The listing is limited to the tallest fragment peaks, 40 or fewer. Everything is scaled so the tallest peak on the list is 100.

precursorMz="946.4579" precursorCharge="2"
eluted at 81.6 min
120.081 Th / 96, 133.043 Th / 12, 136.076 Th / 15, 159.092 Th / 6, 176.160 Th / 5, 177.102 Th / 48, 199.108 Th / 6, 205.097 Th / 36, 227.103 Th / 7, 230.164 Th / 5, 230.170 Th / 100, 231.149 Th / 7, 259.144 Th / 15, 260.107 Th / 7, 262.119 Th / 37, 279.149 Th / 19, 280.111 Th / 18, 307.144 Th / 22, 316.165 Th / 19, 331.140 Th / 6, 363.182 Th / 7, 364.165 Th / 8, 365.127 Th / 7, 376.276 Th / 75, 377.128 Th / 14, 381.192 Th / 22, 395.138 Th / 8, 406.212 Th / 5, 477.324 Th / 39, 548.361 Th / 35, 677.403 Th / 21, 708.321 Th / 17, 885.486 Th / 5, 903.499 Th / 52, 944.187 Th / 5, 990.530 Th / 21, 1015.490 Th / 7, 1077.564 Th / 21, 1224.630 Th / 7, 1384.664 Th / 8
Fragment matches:
120.08 F immonium
133.04 C(cam) immonium
177.10 a2
199.11 internal PE-CO
205.10 b2
227.10 internal PE
230.17 tag ion
260.11 internal VC[+57.0215]
262.12 b3
376.28 y1
377.13 internal C[+57.0215]FS-H2O
395.14 internal C[+57.0215]FS
477.32 y2
548.36 y3
677.40 y4
885.49 y6-H2O
903.50 y6
990.53 y7
1077.56 y8
1224.63 y9
1384.66 y10
Top hit: GFGFVC[+57.0215]FSSPEEATK[+229.1629] (firm)
Mass error: -0.7 ppm | Explained intensity: 75% | Bonds covered: 11 of 14 | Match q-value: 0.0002 | Order not shown by the fragments: G1-F2, F4-V5, P10-E11

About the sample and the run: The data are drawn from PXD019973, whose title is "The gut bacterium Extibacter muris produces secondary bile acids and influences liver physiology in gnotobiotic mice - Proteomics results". Taxon: Mus musculus. Sample details: material: liver. Digest: trypsin. Run on Q Exactive HF.